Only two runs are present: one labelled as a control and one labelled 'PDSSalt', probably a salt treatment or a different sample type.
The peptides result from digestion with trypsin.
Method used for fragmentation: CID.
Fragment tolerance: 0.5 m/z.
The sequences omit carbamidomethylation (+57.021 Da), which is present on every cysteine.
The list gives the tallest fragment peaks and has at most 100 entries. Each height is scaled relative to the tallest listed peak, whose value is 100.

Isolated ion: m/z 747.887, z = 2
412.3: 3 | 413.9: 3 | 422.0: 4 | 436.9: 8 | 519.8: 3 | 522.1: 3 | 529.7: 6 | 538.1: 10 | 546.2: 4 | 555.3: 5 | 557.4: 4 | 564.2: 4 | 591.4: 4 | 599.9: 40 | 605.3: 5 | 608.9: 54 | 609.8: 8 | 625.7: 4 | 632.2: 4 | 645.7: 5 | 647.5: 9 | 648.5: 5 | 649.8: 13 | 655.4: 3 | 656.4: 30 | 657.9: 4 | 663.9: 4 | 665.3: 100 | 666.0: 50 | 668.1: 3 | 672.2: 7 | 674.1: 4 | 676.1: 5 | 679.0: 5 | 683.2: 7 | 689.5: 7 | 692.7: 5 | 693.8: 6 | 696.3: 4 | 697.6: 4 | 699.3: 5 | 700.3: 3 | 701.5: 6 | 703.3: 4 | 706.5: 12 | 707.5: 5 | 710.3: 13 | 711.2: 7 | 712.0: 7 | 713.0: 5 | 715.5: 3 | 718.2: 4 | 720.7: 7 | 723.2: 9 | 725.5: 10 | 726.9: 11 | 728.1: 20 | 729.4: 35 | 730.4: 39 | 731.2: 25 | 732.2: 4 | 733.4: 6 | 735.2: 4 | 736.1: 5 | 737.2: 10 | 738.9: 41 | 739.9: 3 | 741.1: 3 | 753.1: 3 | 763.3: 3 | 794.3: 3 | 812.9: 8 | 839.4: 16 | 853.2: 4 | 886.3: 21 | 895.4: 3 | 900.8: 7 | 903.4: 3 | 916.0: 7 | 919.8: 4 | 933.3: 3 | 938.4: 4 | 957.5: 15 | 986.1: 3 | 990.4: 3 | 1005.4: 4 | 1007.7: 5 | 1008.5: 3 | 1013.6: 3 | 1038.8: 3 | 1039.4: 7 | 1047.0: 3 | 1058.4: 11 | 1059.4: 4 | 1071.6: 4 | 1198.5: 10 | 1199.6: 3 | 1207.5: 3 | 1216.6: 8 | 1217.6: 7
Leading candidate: QVVTEVTEATSALF (good, 90%)
Modified residues: none
Calculated monoisotopic mass: 1493.7613 Da
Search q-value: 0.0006
Precursor neutral mass: 1493.759 Da
Order not fixed by the main ion series: Q1-E5, T7-E8, S11-A12, L13-F14
Fragment assignments: 538.1 [y5], 656.4 [b6], 738.9 [prec-H2O++], 839.4 [y8], 886.3 [b8], 938.4 [y9], 957.5 [b9], 1058.4 [b10], 1059.4 [b10 M+1], 1198.5 [b12-H2O], 1216.6 [b12], 1217.6 [b12 M+1]